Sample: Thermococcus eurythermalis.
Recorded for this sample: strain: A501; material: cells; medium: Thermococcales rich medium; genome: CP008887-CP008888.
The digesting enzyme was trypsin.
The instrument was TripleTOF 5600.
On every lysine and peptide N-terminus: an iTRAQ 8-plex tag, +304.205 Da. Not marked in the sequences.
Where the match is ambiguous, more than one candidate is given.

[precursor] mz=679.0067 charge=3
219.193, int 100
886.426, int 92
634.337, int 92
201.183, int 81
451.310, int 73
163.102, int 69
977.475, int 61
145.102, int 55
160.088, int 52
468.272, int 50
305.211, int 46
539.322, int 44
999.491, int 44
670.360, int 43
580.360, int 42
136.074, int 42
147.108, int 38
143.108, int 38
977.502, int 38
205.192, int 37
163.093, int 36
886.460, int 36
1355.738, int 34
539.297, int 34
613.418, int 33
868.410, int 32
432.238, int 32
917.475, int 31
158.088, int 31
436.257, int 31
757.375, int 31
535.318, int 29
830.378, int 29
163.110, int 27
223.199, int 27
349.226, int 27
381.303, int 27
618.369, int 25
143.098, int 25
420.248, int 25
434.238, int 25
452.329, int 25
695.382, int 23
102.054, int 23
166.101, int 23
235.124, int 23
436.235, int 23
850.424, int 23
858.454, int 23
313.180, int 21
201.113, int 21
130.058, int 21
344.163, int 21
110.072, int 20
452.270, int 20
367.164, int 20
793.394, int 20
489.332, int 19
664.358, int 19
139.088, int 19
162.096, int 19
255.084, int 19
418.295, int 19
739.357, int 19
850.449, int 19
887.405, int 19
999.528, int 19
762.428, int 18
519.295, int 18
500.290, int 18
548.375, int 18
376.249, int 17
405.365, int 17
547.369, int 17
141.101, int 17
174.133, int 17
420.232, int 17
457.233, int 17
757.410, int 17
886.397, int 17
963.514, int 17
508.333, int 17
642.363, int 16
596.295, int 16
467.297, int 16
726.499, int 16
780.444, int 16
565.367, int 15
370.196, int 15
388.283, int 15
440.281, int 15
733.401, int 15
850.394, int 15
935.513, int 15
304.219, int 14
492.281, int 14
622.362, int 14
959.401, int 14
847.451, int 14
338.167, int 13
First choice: MVEEGLLEPHEEYR (90%)
Modifications: only the fixed ones
Theoretical neutral mass: 2034.0035 Da
Precursor mass error: -2.6 ppm
Intensity explained: 12%
Backbone bonds with an ion: 9 of 13
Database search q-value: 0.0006
Precursor neutral mass: 2033.998 Da
Stretches of unproven order: H10-R14
Identified fragments:
- imm(E), 102.054
- imm(H), 110.072
- imm(Y), 136.074
- tag ion, 305.211
- y5(2+), 367.164
- b1, 436.257
- b2, 535.318
- b3, 664.358
- b4, 793.394
- y6, 830.378
- b5, 850.424
- a6, 935.513
- y7, 959.401
- b6, 963.514